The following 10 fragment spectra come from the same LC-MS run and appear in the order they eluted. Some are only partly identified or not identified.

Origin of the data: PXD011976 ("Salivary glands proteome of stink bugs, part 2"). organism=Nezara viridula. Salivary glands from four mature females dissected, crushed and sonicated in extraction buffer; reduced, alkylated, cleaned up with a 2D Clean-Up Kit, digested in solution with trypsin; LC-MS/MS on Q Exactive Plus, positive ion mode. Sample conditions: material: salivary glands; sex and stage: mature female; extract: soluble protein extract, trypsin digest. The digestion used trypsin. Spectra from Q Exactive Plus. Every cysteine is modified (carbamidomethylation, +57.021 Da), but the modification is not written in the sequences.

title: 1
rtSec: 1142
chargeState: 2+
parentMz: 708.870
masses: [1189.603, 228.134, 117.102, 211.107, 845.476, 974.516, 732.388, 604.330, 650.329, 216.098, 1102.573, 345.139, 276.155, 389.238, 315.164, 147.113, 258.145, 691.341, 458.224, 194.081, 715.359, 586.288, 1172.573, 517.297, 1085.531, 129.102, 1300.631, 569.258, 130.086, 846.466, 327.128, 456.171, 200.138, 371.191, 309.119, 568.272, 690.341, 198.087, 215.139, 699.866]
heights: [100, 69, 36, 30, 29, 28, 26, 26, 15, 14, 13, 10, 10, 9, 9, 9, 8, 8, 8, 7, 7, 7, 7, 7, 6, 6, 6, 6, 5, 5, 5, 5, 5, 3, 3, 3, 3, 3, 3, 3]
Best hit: VQSQEIQSQIEK
Posterior probability: 0.99
Mods: none
Formula: C59H101N17O23
Backbone bonds with an ion: 10 of 11
Assignments: y1 147.113, y2 276.155, y3 389.238, y4 517.297, y5 604.330, y6 732.388, y7 845.476, y8 974.516, y9 1102.573, y10 1189.603, b2 228.134, b3 315.164, y1-H2O 129.102, y1-NH3 130.086, y2-H2O 258.145, y6-NH3 715.359, y10-NH3 1172.573, y11-NH3 1300.631, y11-H2O++ 650.329, b2-NH3 211.107, a2 200.138, precursor-H2O++ 699.866, int. QS-H2O 198.087, int. QS 216.098, int. SQE-H2O 327.128, int. SQE 345.139, int. QEI 371.191, int. SQEI 458.224

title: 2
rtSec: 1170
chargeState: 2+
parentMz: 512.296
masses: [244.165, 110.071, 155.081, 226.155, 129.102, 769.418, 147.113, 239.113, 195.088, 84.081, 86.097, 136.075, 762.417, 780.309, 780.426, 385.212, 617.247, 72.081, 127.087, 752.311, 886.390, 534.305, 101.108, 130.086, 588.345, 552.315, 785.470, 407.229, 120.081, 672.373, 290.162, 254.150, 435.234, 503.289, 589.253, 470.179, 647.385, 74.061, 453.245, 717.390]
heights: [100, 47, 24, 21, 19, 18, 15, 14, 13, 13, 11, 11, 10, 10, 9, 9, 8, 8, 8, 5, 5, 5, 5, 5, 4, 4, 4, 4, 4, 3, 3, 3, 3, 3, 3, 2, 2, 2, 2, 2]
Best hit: HTLTVIDPK
Posterior probability: 0.99
Mods: none
Formula: C46H78N12O14
Backbone bonds with an ion: 5 of 8
Assignments: y1 147.113, y2 244.165, y7 785.470, b2 239.113, b4 453.245, b5 552.315, b7 780.426, y1-H2O 129.102, y1-NH3 130.086, y2-H2O 226.155, b4-H2O 435.234, b5-H2O 534.305, b6-H2O 647.385, b7-H2O 762.417, precursor-H2O++ 503.289, imm V 72.081, imm T 74.061, imm K-NH3 84.081, imm L/I 86.097, imm K 101.108, imm H 110.071
Probable second peptide in the scan: HGSMGFYPK, charge 2, m/z 512.24; its peaks: b2 195.088, y3 407.229, b5 470.179, b6 617.247, b7 780.309

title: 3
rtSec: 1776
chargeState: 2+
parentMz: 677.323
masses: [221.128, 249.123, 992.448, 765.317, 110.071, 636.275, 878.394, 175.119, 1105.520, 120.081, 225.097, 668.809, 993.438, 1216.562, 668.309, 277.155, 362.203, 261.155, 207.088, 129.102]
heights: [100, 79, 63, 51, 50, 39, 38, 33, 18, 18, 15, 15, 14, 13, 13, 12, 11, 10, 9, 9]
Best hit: TFINLESCGAGGK
Posterior probability: 0.90
Mods: only the fixed ones
Formula: C57H92N16O20S
Backbone bonds with an ion: 6 of 12
Assignments: y3 261.155, y7 636.275, y8 765.317, y9 878.394, y10 992.448, y11 1105.520, b2 249.123, b3 362.203, y1-H2O 129.102, a2 221.128, precursor-H2O++ 668.309, precursor-NH3++ 668.809, imm F 120.081

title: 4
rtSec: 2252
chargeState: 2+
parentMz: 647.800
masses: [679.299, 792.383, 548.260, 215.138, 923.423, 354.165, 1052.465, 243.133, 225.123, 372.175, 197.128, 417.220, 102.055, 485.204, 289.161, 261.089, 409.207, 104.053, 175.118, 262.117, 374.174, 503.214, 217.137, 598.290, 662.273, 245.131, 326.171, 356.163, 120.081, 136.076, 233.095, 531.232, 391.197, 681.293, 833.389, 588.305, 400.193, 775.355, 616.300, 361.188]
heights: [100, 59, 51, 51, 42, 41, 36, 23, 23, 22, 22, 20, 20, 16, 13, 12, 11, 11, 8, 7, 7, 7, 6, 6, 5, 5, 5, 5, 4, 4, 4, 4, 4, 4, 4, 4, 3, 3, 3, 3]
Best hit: ELEMLMMQNR
Posterior probability: 0.99
Mods: none
Formula: C52H91N15O17S3
Backbone bonds with an ion: 8 of 9
Assignments: y1 175.118, y2 289.161, y3 417.220, y4 548.260, y5 679.299, y6 792.383, y7 923.423, y8 1052.465, b2 243.133, b3 372.175, b4 503.214, b5 616.300, y3-NH3 400.193, y4-NH3 531.232, y5-NH3 662.273, y6-NH3 775.355, b2-H2O 225.123, b3-H2O 354.165, b4-H2O 485.204, b5-H2O 598.290, a1 102.055, a2 215.138, a5 588.305, int. ML-CO 217.137, int. EM-CO 233.095, int. ML 245.131, int. EM 261.089, int. LEM-H2O 356.163, int. LEM 374.174, imm M 104.053

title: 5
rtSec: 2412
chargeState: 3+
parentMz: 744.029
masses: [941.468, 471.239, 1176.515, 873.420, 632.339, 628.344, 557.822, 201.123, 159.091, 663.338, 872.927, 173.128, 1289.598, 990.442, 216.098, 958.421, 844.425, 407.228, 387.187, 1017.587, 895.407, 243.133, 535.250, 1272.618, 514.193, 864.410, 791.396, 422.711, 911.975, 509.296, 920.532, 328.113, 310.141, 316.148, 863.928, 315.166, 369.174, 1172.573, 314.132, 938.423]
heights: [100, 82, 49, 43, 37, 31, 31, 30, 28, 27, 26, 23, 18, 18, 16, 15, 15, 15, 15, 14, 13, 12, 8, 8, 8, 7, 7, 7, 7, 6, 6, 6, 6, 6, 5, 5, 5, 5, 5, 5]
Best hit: KYEEIPDDWIPPDPQPYK
Posterior probability: 0.90
Mods: none
Formula: C105H148N22O32
Backbone bonds with an ion: 7 of 17
Assignments: y3 407.228, y5 632.339, y7 844.425, y7++ 422.711, y8 941.468, y8++ 471.239, b5 663.338, b8 990.442, b9 1176.515, b10 1289.598, int. EI 243.133, int. PPD 310.141, int. PDD 328.113, int. PDDW 514.193, int. PPDPQ 535.250, imm W 159.091

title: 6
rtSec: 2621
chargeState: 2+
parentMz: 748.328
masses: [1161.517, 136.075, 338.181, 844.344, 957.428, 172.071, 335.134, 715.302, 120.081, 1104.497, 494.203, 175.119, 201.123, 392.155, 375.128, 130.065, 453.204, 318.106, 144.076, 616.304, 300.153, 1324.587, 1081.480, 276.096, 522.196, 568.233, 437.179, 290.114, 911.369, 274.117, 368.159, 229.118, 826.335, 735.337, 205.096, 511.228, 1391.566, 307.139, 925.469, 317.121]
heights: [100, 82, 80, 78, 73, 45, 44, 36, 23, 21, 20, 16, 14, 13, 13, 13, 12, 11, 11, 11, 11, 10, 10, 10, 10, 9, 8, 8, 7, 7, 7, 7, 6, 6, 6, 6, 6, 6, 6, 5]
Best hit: NGYGFIEFDDYR
Posterior probability: 0.99
Mods: none
Formula: C69H90N16O22
Backbone bonds with an ion: 10 of 11
Assignments: y1 175.119, y2 338.181, y3 453.204, y4 568.233, y5 715.302, y6 844.344, y7 957.428, y8 1104.497, y9 1161.517, y10 1324.587, b2 172.071, b3 335.134, b4 392.155, y6-H2O 826.335, b3-H2O 317.121, b3-NH3 318.106, b4-NH3 375.128, b5-NH3 522.196, a2 144.076, a3 307.139, int. GF 205.096, int. YGF 368.159, imm F 120.081, imm Y 136.075

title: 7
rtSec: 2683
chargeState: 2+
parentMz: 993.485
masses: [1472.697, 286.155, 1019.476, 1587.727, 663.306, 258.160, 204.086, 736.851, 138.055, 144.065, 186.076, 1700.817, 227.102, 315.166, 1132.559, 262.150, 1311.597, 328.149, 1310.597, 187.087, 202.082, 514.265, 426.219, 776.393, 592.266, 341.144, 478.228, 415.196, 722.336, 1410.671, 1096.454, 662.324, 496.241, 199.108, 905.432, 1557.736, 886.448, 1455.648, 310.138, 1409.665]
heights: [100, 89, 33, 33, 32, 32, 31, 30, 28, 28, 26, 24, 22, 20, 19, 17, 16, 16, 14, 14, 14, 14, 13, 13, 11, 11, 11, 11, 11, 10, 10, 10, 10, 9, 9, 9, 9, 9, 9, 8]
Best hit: FLGWSMFVENLMTAPSR
Posterior probability: 0.60
Lower-ranked matches: VWLDPNEINEIANTNSR with an M+1 precursor [0.10]
More than one sequence is compatible with the scan.
Assignments under the best match: y2 262.150, y6 662.324, b6 722.336, y5-NH3 514.265

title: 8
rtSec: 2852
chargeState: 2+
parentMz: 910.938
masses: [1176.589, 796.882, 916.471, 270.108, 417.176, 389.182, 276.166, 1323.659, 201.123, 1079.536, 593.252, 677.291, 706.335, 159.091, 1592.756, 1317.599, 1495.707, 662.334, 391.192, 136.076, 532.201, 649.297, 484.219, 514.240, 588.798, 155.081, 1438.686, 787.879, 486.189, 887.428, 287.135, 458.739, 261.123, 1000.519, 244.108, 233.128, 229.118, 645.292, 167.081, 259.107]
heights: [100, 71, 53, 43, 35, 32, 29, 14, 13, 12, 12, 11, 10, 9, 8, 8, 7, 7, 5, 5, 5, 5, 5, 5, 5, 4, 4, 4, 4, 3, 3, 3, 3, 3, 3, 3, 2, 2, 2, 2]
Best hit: DIPGDFPYPIISDDTR
Posterior probability: 0.99
Mods: none
Formula: C82H121N19O28
Backbone bonds with an ion: 11 of 15
Assignments: y2 276.166, y3 391.192, y5 593.252, y6 706.335, y8 916.471, y8++ 458.739, y9 1079.536, y10 1176.589, y10++ 588.798, y11 1323.659, y11++ 662.334, y12 1438.686, y13 1495.707, y14 1592.756, y14++ 796.882, b2 229.118, b6 645.292, y14-H2O++ 787.879, a2 201.123, int. PG 155.081, int. PY-CO 233.128, int. PY 261.123, int. PGD 270.108, int. PGDF 417.176, int. PGDFPY 677.291, imm Y 136.076

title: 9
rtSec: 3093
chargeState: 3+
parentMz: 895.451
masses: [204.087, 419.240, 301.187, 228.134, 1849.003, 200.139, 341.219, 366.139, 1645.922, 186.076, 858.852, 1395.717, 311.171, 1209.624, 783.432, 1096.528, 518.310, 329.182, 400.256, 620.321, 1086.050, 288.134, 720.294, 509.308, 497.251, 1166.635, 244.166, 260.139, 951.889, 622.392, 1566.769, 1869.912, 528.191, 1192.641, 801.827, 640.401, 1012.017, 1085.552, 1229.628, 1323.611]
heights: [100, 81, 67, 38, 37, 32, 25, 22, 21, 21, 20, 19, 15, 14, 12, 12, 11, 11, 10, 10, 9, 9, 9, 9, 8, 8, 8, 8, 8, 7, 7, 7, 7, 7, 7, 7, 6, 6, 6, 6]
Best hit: NITWFESGVAENAVSGHIQMIVPGK
Posterior probability: 0.90
Mods: none
Formula: C120H186N32O36S
Backbone bonds with an ion: 7 of 24
Assignments: y3 301.187, y4 400.256, y11 1166.635, y20++ 1012.017, y21++ 1085.552, b2 228.134, b3 329.182, b3-H2O 311.171, b4-H2O 497.251, a2 200.139, y21++ M+1 1086.050

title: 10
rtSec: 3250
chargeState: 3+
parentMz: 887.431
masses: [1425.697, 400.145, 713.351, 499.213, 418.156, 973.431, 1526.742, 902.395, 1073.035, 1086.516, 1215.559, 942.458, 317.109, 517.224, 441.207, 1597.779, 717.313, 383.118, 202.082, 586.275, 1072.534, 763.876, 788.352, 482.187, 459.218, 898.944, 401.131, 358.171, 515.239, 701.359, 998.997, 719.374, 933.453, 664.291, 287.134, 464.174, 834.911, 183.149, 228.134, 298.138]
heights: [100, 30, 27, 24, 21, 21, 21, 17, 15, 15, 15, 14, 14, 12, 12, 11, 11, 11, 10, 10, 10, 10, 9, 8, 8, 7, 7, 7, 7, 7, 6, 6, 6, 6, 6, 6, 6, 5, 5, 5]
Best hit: SNDTVFLSGAAATPIELANAMACHAK
Posterior probability: 0.99
Mods: only the fixed ones
Formula: C113H182N32O38S2
Backbone bonds with an ion: 19 of 25
Assignments: y4 515.239, y5 586.275, y6 717.313, y7 788.352, y8 902.395, y9 973.431, y10 1086.516, y11 1215.559, y13 1425.697, y13++ 713.351, y14 1526.742, y14++ 763.876, y15 1597.779, y16++ 834.911, y18++ 898.944, y19++ 942.458, y20++ 998.997, y21++ 1072.534, b2 202.082, b3 317.109, b4 418.156, b5 517.224, b6 664.291, y19-H2O++ 933.453, b4-H2O 400.145, b4-NH3 401.131, b5-H2O 499.213, int. SGAA 287.134, y21++ M+1 1073.035